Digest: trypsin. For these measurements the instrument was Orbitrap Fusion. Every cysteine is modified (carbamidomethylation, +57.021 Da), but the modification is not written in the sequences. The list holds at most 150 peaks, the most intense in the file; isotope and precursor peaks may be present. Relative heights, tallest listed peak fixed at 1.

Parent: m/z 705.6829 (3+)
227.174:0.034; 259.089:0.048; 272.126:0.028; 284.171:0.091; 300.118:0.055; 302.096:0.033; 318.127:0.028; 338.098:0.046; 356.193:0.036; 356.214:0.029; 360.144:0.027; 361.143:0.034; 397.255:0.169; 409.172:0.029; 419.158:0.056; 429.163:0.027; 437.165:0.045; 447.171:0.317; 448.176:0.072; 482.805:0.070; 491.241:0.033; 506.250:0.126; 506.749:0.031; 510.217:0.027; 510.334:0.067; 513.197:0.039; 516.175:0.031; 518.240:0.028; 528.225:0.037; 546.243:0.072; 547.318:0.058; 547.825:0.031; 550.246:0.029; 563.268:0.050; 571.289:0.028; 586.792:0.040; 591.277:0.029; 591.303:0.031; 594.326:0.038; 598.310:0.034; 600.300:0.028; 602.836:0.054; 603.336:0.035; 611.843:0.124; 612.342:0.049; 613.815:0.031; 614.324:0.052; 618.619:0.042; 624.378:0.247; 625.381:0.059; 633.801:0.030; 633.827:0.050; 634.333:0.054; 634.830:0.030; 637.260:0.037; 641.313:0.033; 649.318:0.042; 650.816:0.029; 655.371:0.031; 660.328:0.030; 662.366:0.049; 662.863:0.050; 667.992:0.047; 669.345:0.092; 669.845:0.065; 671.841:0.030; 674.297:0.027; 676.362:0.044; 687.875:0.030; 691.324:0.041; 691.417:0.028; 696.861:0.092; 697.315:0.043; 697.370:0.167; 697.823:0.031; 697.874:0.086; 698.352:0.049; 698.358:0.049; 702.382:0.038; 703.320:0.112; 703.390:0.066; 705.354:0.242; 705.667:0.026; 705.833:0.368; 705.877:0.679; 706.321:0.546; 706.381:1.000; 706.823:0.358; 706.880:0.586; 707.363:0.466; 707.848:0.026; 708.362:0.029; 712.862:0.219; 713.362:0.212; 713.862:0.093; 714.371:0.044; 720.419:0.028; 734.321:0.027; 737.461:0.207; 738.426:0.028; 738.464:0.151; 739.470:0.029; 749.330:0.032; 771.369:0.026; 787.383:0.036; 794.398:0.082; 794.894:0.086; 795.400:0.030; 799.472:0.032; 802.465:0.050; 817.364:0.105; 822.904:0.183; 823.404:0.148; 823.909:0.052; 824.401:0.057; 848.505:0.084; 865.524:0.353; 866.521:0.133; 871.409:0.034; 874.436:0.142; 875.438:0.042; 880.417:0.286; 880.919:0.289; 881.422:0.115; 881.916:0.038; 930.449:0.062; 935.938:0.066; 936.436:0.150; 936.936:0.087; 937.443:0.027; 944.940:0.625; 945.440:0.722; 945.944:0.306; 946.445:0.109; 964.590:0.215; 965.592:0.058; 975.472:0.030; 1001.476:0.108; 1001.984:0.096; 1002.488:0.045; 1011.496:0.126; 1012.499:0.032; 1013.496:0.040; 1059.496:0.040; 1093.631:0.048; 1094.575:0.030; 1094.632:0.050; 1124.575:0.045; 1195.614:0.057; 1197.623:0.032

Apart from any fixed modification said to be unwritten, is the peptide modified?
None.

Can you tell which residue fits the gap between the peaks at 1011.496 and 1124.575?
Gap: 113.079 | Match: leucine or isoleucine (L/I) | Residue mass: 113.084

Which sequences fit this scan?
{"LIEDGYSAAALHGDLSQAQR": "99%"}

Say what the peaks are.
b2	227.174
internal EDG	302.096
b3	356.214
y9^2	506.250
y9^2 isotope	506.749
y5-18	571.289
y11^2	598.310
y12^2	633.827
y12^2 isotope	634.333
y12^2 2nd isotope	634.830
y19^3	667.992
y13^2	669.345
y13^2 isotope	669.845
b6	691.324
y6	702.382
y14^2	712.862
y14^2 isotope	713.362
y14^2 2nd isotope	713.862
y15^2	794.398
y15^2 isotope	794.894
y15^2 2nd isotope	795.400
y16^2	822.904
y16^2 isotope	823.404
y16^2 2nd isotope	823.909
b17^2	871.409
y8	874.436
y8 isotope	875.438
y17^2	880.417
y17^2 isotope	880.919
y17^2 2nd isotope	881.422
y17^2 3rd isotope	881.916
y18-18^2	935.938
y18-17^2	936.436
y18-17^2 isotope	936.936
y18-17^2 2nd isotope	937.443
y18^2	944.940
y18^2 isotope	945.440
y18^2 2nd isotope	945.944
y18^2 3rd isotope	946.445
y19^2	1001.476
y19^2 isotope	1001.984
y19^2 2nd isotope	1002.488
y9	1011.496
y9 isotope	1012.499
y9 2nd isotope	1013.496
y10	1124.575
y11	1195.614